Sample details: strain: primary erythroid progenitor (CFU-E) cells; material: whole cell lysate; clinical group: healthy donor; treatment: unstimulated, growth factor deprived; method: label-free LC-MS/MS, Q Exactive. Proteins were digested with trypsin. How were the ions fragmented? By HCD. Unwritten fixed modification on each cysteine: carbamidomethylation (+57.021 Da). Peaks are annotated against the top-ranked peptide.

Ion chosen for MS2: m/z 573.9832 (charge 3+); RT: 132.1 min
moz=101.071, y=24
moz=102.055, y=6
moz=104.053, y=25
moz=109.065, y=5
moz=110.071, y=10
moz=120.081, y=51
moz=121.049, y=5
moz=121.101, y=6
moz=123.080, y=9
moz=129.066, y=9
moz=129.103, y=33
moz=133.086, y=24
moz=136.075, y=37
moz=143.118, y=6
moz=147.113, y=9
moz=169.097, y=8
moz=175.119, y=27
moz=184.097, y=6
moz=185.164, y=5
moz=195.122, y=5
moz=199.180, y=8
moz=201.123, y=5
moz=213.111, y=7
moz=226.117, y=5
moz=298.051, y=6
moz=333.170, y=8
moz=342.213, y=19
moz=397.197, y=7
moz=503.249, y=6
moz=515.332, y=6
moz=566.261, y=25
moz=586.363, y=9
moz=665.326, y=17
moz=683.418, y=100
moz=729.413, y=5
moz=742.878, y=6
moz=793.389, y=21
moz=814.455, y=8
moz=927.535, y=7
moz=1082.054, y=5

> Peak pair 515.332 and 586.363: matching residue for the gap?
Gap 71.031: alanine (A), residue mass 71.037.

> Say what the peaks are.
* 101.071 = imm(Q)
* 104.053 = imm(M)
* 136.075 = imm(Y)
* 169.097 = int(PA)
* 175.119 = y1
* 342.213 = y6++
* 515.332 = y4
* 566.261 = b5
* 586.363 = y5
* 665.326 = b6
* 683.418 = y6
* 793.389 = b7
* 814.455 = y7
* 927.535 = y8

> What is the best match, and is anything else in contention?
LM[Oxidation]AAYVQLMPALVQR
P(correct): 0.99
Alternative assignments: nothing close

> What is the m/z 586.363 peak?
m/z 586.363 represents y5, namely the last 5 residues (ALVQR), charge 1+.

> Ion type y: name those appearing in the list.
y1, y4, y5, y6, y7 and y8.

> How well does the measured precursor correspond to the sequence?
Error in ppm: +3.8 (calculated m/z 573.9810).

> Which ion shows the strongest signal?
The ion at m/z 683.418 is y6, corresponding to the last 6 residues (PALVQR), charge 1+.